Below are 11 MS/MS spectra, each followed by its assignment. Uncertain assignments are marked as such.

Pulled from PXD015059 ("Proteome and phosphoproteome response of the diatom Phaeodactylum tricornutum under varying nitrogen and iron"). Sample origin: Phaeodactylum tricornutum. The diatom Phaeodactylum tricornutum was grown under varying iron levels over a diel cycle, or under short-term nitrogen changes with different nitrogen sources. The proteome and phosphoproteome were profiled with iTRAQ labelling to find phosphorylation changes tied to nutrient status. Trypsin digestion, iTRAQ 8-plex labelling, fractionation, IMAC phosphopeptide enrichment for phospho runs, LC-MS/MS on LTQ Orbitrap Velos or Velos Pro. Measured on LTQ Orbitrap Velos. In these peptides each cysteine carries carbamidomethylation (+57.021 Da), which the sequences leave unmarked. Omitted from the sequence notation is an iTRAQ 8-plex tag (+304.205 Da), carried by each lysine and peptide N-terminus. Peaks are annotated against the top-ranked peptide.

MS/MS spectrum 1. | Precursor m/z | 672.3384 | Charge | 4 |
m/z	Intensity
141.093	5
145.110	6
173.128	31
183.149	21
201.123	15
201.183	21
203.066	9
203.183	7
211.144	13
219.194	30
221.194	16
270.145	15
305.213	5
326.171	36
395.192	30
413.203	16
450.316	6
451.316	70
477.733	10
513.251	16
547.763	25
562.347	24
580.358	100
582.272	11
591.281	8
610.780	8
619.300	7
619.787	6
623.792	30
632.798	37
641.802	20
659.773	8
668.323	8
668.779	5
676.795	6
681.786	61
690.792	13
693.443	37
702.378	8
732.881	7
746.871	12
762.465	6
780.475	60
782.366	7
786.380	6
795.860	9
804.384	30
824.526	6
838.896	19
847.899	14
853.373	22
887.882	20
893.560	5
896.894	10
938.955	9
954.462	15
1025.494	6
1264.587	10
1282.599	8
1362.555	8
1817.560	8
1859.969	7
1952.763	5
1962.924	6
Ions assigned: no ion series assigned
What it could be: none found
Neutral mass: 2685.324 Da

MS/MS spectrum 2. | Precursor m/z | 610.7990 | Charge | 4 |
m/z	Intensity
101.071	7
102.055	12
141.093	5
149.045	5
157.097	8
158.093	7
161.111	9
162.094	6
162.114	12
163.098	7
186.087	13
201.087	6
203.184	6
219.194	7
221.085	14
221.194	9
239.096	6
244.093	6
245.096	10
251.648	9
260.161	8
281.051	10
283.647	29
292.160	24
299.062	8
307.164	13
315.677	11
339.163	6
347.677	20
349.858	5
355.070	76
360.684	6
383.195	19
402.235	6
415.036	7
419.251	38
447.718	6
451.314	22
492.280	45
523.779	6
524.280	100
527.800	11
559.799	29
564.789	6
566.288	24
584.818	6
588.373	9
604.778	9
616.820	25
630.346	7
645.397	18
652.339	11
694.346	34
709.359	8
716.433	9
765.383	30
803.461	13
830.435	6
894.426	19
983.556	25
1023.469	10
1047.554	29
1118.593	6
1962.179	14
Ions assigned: y1 at 451.314 | y2 at 588.373 | y3 at 645.397 | y4 at 716.433 | y5 at 803.461 | y5++ at 402.235 | y7 at 1047.554 | y7++ at 524.280 | y7+++ at 349.858 | y8 at 1118.593 | y8++ at 559.799 | y9++ at 616.820 | y10++ at 652.339 | y11++ at 709.359 | b1 at 419.251 | b2 at 566.288 | b3 at 694.346 | b4 at 765.383 | b5 at 894.426 | b6 at 1023.469 | y7-CH4SO at 983.556 | y7-CH4SO++ at 492.280 | y8-CH4SO++ at 527.800 | y9-CH4SO++ at 584.818 | b3-CH4SO at 630.346 | b5-CH4SO at 830.435 | internal NA-CO at 158.093 | internal NA at 186.087 | internal AE at 201.087 | internal EN at 244.093 | internal PM[+15.9949] at 245.096 | immonium Q at 101.071 | immonium E at 102.055
What it could be:
1) NM[+15.9949]QAEENANAPM[+15.9949]SAGHK, 0.80
2) NM[+15.9949]QAEENANAP[+15.9949]MSAGHK, 0.15
Neutral mass: 2439.167 Da

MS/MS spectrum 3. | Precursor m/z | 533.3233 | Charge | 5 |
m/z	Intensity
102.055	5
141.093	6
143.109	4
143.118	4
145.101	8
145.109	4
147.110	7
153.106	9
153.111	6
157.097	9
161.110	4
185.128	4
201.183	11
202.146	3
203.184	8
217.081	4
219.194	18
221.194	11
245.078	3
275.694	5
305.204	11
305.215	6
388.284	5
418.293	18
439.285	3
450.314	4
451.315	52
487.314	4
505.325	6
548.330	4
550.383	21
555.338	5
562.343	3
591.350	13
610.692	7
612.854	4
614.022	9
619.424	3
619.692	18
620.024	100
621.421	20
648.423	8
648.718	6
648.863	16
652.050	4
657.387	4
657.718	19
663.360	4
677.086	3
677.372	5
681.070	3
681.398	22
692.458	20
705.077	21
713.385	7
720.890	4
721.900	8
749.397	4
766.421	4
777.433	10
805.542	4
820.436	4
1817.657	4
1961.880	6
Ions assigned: y1 at 451.315 | y2 at 550.383 | y2++ at 275.694 | y3 at 621.421 | y4 at 692.458 | y5 at 805.542 | y6++ at 619.424 | y10+++ at 677.086 | b1 at 418.293 | b2 at 505.325 | b4 at 749.397 | b5++ at 591.350 | b6++ at 648.863 | b7++ at 713.385 | b8+++ at 620.024 | b9+++ at 657.718 | b10+++ at 681.398 | b11+++ at 705.077 | b2-H2O at 487.314 | internal IA at 185.128 | internal SE at 217.081 | internal ED at 245.078 | internal DK at 548.330 | internal EK at 562.343 | internal DKD at 663.360 | internal EDK at 677.372 | immonium E at 102.055 | whole tag at 305.215
What it could be:
1) LSEDKDEKIAAVK, 0.99
Neutral mass: 2661.580 Da

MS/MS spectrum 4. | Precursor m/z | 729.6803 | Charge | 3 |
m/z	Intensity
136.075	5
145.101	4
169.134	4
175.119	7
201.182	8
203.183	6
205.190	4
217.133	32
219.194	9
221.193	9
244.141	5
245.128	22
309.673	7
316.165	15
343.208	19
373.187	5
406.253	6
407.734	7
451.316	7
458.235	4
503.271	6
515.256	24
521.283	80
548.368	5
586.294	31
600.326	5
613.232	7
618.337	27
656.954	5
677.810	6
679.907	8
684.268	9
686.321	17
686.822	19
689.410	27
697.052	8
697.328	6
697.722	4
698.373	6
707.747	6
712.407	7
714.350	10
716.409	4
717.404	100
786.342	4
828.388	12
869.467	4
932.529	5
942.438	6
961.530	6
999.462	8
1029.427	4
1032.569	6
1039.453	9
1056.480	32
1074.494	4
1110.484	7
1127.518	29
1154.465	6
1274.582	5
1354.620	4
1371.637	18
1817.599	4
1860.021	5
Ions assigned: y1 at 175.119 | y5 at 613.232 | y6 at 684.268 | y11 at 1154.465 | b1 at 406.253 | b2 at 521.283 | b3 at 618.337 | b4 at 717.404 | b6 at 961.530 | b7 at 1032.569 | y2-H3PO4 at 244.141 | y3-H3PO4 at 343.208 | y4-H3PO4 at 458.235 | y5-H3PO4 at 515.256 | y6-H3PO4 at 586.294 | y7-H3PO4 at 714.350 | y8-H3PO4 at 828.388 | y9-H3PO4 at 942.438 | y10-H3PO4 at 999.462 | y11-H3PO4 at 1056.480 | y12-H3PO4 at 1127.518 | y13-H3PO4 at 1274.582 | y14-H3PO4 at 1371.637 | y14-H3PO4++ at 686.321 | b2-H2O at 503.271 | b3-H2O at 600.326 | a4 at 689.410 | internal PF-CO at 217.133 | internal PF at 245.128 | internal PFA at 316.165 | internal PFAG at 373.187 | y14-H3PO4++ isotope at 686.822
What it could be:
1) TDPVPFAGGNNQAGDVS[+79.9663]R with an M+1 precursor, 0.99
Neutral mass: 2186.019 Da (M+1 peak)

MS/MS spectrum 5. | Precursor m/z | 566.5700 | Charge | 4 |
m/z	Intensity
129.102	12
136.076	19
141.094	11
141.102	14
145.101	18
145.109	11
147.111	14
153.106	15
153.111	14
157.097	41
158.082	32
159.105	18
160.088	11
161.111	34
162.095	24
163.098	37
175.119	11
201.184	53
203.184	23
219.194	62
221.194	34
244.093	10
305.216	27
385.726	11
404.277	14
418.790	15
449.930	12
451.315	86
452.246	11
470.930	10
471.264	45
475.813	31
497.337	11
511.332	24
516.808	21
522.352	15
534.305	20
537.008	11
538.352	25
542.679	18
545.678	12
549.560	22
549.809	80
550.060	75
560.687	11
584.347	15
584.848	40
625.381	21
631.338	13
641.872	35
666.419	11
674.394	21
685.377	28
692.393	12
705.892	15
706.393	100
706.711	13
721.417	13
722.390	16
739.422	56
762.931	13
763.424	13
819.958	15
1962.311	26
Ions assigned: y1 at 451.315 | y2 at 538.352 | y3 at 625.381 | y4 at 739.422 | b1 at 404.277 | b2++ at 418.790 | b3++ at 475.813 | b4++ at 511.332 | b5++ at 584.848 | b6++ at 641.872 | b7++ at 706.393 | b8++ at 762.931 | b9++ at 819.958 | y4-H2O at 721.417 | y4-NH3 at 722.390 | whole tag at 305.216 | b8++ isotope at 763.424
What it could be:
1) VKNAM[+15.9949]NEINSSK, 0.99
Neutral mass: 2262.251 Da

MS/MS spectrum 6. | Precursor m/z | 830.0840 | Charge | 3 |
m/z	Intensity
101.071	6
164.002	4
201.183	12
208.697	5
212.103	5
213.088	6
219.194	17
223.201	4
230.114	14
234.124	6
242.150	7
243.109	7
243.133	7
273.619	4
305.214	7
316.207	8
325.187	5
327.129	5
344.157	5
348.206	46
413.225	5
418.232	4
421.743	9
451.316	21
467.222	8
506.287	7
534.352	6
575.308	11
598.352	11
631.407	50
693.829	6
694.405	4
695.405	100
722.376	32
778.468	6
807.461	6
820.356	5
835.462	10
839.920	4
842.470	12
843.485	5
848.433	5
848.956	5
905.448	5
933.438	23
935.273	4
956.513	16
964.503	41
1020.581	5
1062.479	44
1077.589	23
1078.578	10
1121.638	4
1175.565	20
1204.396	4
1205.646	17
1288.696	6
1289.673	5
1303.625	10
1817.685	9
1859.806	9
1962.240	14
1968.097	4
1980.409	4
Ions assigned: y1 at 451.316 | y2 at 598.352 | y3 at 695.405 | y3++ at 348.206 | y4 at 842.470 | y4++ at 421.743 | y5 at 956.513 | b2 at 506.287 | b4 at 820.356 | b5 at 933.438 | b6 at 1062.479 | b7 at 1175.565 | b8 at 1303.625 | y2-CH4SO at 534.352 | y3-CH4SO at 631.407 | y3-CH4SO++ at 316.207 | y4-CH4SO at 778.468 | y4-NH3++ at 413.225 | y6-CH4SO at 1020.581 | y7-CH4SO at 1121.638 | b3-H3PO4 at 575.308 | b4-H3PO4 at 722.376 | b5-H3PO4 at 835.462 | b6-H3PO4 at 964.503 | b7-H3PO4 at 1077.589 | b8-H3PO4 at 1205.646 | a5 at 905.448 | internal QT-H2O at 212.103 | internal QT at 230.114 | internal LQ at 242.150 | internal QN at 243.109 | internal LE at 243.133 | internal TQN at 344.157 | immonium Q at 101.071 | whole tag at 305.214 | y4 isotope at 843.485 | b7-H3PO4 isotope at 1078.578
What it could be:
1) SNS[+79.9663]FLELQTQNFPM[+15.9949]K, 0.95
Neutral mass: 2487.230 Da

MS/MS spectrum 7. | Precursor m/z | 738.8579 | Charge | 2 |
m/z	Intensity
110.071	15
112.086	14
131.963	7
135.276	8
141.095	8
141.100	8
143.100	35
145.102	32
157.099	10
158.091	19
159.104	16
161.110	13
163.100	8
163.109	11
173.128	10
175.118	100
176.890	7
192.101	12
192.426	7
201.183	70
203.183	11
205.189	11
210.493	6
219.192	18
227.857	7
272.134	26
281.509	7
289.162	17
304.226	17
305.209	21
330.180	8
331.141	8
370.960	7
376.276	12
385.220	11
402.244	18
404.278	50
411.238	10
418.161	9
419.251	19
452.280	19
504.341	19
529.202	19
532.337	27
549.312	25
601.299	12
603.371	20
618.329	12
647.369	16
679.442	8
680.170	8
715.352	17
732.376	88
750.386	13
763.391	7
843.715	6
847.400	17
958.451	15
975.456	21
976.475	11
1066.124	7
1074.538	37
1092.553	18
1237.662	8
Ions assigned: y1 at 175.118 | y2 at 289.162 | y3 at 402.244 | y4 at 549.312 | b1 at 404.278 | b2 at 532.337 | b3 at 647.369 | y1-NH3 at 158.091 | y2-NH3 at 272.134 | y3-NH3 at 385.220 | y5-H3PO4 at 618.329 | y6-H3PO4 at 732.376 | y7-H3PO4 at 847.400 | y8-H3PO4 at 975.456 | a2 at 504.341 | immonium R-NH3 at 112.086 | whole tag at 305.209 | y8-H3PO4 isotope at 976.475
What it could be:
1) VQDNS[+79.9663]FLNR, 0.99
Neutral mass: 1475.701 Da

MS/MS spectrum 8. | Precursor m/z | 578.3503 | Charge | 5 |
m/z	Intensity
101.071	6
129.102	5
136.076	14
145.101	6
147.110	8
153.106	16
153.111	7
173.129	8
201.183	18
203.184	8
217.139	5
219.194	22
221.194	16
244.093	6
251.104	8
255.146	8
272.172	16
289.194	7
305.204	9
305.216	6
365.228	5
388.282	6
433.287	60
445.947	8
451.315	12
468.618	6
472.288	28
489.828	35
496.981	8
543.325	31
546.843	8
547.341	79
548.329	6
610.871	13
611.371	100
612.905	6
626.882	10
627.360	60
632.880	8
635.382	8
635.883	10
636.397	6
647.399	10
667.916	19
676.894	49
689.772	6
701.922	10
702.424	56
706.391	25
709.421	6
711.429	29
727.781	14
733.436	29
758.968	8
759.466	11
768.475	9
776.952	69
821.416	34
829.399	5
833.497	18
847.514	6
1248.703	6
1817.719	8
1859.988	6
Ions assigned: y2 at 272.172 | y4 at 472.288 | y5 at 543.325 | y6 at 706.391 | y7 at 821.416 | y8++ at 627.360 | y9++ at 676.894 | y10++ at 733.436 | y11++ at 776.952 | y12++ at 833.497 | b3++ at 489.828 | b4++ at 547.341 | b5++ at 611.371 | b6++ at 667.916 | b7++ at 711.429 | b11+++ at 727.781 | y2-NH3 at 255.146 | b7-H2O++ at 702.424 | b8-H2O++ at 758.968 | b8-NH3++ at 759.466 | internal DQ at 244.093 | internal KD at 548.329 | internal VKD at 647.399 | immonium Q at 101.071 | immonium Y at 136.076 | whole tag at 305.216
What it could be:
1) QKLDQLSIVKDYATVPR with an M+1 precursor, 0.99
Neutral mass: 2886.715 Da (M+1 peak)

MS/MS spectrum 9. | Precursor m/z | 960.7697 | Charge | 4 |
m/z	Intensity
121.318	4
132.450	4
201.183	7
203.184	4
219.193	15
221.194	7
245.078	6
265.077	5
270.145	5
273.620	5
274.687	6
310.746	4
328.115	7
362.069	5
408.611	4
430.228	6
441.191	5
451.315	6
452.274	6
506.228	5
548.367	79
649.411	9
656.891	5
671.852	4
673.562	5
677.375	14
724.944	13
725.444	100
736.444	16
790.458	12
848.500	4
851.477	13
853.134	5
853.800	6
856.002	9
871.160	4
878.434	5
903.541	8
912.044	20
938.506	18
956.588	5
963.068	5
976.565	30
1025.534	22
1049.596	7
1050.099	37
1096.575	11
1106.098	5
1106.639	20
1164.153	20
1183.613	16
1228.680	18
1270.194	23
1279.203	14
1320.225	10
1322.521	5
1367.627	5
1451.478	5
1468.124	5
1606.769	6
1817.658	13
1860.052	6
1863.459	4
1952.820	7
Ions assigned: y1 at 451.315 | y2 at 548.367 | y2++ at 274.687 | y3 at 649.411 | y4 at 736.444 | y5 at 851.477 | y6 at 938.506 | y7 at 1025.534 | y8 at 1096.575 | y9 at 1183.613 | b4 at 677.375 | b5 at 790.458 | b6 at 903.541 | b9++ at 725.444 | b12++ at 912.044 | b13++ at 976.565 | b14++ at 1050.099 | b15++ at 1106.639 | b16++ at 1164.153 | b17++ at 1228.680 | b18++ at 1279.203 | b18-H2O++ at 1270.194 | b19-NH3++ at 1320.225 | internal DE at 245.078
What it could be:
1) ESGVLLGGKPYLEFLDETVSASSDSTPK with an M+1 precursor, 0.99
Neutral mass: 3839.050 Da (M+1 peak)

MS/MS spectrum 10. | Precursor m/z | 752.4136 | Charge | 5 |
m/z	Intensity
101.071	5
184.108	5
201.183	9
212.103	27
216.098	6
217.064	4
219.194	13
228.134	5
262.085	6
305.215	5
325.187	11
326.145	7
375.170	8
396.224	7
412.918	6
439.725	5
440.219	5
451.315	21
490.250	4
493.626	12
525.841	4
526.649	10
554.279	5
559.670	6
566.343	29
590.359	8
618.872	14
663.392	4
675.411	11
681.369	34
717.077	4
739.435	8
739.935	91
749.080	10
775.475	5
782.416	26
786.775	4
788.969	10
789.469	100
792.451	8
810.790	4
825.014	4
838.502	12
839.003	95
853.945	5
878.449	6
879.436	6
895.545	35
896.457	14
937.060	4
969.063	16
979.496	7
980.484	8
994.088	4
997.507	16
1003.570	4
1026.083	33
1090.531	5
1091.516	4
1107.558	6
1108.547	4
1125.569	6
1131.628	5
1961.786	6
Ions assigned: y1 at 451.315 | y2 at 566.343 | y3 at 681.369 | y4 at 782.416 | y5 at 896.457 | y6 at 997.507 | y7 at 1125.569 | y13++ at 853.945 | b4++ at 525.841 | b5++ at 590.359 | b6++ at 618.872 | b7++ at 675.411 | b8++ at 739.935 | b9++ at 789.469 | b10++ at 839.003 | b11++ at 895.545 | b12++ at 969.063 | b13++ at 1026.083 | b15++ at 1131.628 | y5-H2O at 878.449 | y5-NH3 at 879.436 | y5-H2O++ at 439.725 | y5-NH3++ at 440.219 | y6-H2O at 979.496 | y6-NH3 at 980.484 | y6-H2O++ at 490.250 | y7-H2O at 1107.558 | y7-NH3 at 1108.547 | y7-H2O++ at 554.279 | internal NP-CO at 184.108 | internal NP at 212.103 | internal TN at 216.098 | internal NI at 228.134 | internal M[+15.9949]N at 262.085 | internal PNI at 325.187 | internal NPN at 326.145 | internal LM[+15.9949]N at 375.170 | internal PNIA at 396.224 | immonium Q at 101.071 | whole tag at 305.215
What it could be:
1) ALKEEGLEVVLM[+15.9949]NPNIASVQTNTDDK with an M+1 precursor, 0.98
Neutral mass: 3757.032 Da (M+1 peak)

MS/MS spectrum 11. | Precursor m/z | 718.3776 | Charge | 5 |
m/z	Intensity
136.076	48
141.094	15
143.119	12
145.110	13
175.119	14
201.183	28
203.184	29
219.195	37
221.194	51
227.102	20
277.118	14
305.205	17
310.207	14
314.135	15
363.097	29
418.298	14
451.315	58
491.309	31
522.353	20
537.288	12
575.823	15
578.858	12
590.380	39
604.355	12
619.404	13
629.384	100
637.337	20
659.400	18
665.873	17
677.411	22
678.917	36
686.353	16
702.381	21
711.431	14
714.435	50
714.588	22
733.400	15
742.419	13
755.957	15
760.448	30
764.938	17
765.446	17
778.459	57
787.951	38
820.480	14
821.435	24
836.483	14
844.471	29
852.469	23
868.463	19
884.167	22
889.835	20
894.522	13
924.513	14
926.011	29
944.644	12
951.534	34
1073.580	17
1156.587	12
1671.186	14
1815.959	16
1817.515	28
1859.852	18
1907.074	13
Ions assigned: y1 at 451.315 | y5++ at 578.858 | y6++ at 629.384 | y7++ at 678.917 | y8++ at 714.435 | y9++ at 787.951 | y10++ at 852.469 | y11++ at 926.011 | y15++ at 1156.587 | b2 at 491.309 | b3 at 590.380 | b4 at 677.411 | b5 at 778.459 | y9-CH4SO++ at 755.957 | y10-CH4SO++ at 820.480 | b4-H2O at 659.400 | b5-H2O at 760.448 | b8-H2O at 1073.580 | internal PES at 314.135 | internal CSD at 363.097
What it could be:
1) SVVSTPESIACSDVFEM[+15.9949]AVTDASKK with an M+1 precursor, 0.99
Neutral mass: 3586.852 Da (M+1 peak)